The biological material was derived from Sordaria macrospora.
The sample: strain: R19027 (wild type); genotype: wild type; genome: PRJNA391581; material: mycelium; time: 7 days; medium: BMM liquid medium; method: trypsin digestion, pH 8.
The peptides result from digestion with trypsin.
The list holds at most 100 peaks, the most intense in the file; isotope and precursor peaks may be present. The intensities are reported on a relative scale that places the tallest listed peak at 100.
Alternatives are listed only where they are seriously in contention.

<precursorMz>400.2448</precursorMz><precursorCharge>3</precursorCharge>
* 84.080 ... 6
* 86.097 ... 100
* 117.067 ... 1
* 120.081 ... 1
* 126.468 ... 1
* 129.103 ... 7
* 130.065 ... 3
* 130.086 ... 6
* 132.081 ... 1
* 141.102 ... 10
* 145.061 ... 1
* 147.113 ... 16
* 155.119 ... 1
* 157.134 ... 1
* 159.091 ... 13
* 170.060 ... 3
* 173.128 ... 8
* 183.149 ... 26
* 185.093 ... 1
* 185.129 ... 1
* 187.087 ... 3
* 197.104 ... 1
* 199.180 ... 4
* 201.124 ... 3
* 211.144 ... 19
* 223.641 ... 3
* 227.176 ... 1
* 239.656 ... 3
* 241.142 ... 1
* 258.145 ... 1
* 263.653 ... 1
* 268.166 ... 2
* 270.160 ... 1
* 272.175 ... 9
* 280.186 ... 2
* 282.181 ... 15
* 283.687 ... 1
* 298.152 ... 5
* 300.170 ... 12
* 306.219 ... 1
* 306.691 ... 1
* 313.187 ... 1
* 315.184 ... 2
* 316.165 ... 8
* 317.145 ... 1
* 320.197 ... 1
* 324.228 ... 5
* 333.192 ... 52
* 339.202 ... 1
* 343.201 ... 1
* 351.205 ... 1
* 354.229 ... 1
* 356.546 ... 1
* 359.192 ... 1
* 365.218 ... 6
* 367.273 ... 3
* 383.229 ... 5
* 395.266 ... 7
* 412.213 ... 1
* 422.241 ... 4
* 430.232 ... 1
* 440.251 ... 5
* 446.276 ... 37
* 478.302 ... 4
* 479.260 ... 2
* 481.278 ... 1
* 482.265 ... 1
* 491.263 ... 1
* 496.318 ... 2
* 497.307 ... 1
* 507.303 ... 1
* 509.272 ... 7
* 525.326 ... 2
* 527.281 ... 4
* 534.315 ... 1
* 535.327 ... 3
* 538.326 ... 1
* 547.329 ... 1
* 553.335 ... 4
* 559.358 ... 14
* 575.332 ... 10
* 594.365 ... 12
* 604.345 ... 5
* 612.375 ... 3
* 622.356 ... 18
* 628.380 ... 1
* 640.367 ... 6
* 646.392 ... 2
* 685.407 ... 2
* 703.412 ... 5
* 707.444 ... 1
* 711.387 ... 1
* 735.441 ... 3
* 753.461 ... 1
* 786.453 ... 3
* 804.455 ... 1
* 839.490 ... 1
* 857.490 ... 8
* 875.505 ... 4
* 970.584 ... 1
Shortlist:
* IPIATGSLIWK (prob. 0.99)
Modifications: none | Molecular formula: C58H95N13O14 | Error: +0.4 ppm | Bonds covered: 9 of 10 | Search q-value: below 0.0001 | Source protein: Uncharacterized protein (SMACR_04390, A0A8S8ZSW1) | Position in protein: 206-216 | Protein's organism: Sordaria macrospora | Neutral mass: 1197.713 Da | Residues the ladder does not order: I1-P2
Peak annotations: 147.113 y1, 333.192 y2, 446.276 y3, 223.641 y3^2+, 559.358 y4, 280.186 y4^2+, 646.392 y5, 703.412 y6, 804.455 y7, 875.505 y8, 211.144 b2, 324.228 b3, 395.266 b4, 496.318 b5, 553.335 b6, 640.367 b7, 129.103 y1-H2O, 130.086 y1-NH3, 316.165 y2-NH3, 628.380 y5-H2O, 315.184 y5-NH3^2+, 685.407 y6-H2O, 343.201 y6-H2O^2+, 786.453 y7-H2O, 857.490 y8-H2O, 970.584 y9-H2O, 534.315 y10-H2O^2+, 306.219 b3-H2O, 478.302 b5-H2O, 535.327 b6-H2O, 622.356 b7-H2O, 735.441 b8-H2O, 183.149 a2, 367.273 a4, 612.375 a7, 117.067 GS-CO internal, 145.061 GS internal, 157.134 IA-CO internal, 173.128 SL-CO internal, 185.129 IA internal, 199.180 LI-CO internal, 201.124 SL internal, 227.176 LI internal, 258.145 GSL internal, 272.175 IW-CO internal, 282.181 PIA internal, 300.170 IW internal, 317.145 ATGS internal, 359.192 TGSL internal, 383.229 PIAT internal, 440.251 PIATG internal, 527.281 PIATGS internal, 84.080 imm(K-NH3), 86.097 imm(L/I), 159.091 imm(W)